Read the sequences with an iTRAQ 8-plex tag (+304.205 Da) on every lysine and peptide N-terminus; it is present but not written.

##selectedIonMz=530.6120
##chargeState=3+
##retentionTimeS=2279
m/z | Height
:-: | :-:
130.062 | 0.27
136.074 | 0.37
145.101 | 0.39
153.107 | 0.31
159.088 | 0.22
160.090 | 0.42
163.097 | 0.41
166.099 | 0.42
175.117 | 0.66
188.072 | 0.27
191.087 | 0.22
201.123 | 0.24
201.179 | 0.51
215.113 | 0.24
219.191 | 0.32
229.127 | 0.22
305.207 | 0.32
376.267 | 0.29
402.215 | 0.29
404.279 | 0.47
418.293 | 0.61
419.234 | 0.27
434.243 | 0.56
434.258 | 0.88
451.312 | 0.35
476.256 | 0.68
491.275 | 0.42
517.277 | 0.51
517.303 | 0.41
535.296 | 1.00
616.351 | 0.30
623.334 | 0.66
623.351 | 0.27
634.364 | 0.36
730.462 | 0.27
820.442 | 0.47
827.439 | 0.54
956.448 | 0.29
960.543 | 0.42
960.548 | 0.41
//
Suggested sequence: ETVEGFFGPFR, probability 99%
Modifications: only the fixed ones
Calculated mass: 1588.8192 Da
Intensity explained: 25%
Bonds covered: 5 of 10
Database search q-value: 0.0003
Taxon: Thermococcus eurythermalis
Observed mass: 1588.814 Da
Peak labels:
ion	m/z
b2	535.30
y4	476.26
y1	175.12
b3	634.36
intact tag	305.21
b3-H2O	616.35
y3-NH3	402.22
y8	956.45
y3	419.23

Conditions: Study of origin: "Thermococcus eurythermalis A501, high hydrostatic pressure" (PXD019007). The specimen is from Thermococcus eurythermalis. Sample conditions: strain: A501; material: cells; medium: Thermococcales rich medium; genome: CP008887-CP008888. Digestion: trypsin. Run on TripleTOF 5600.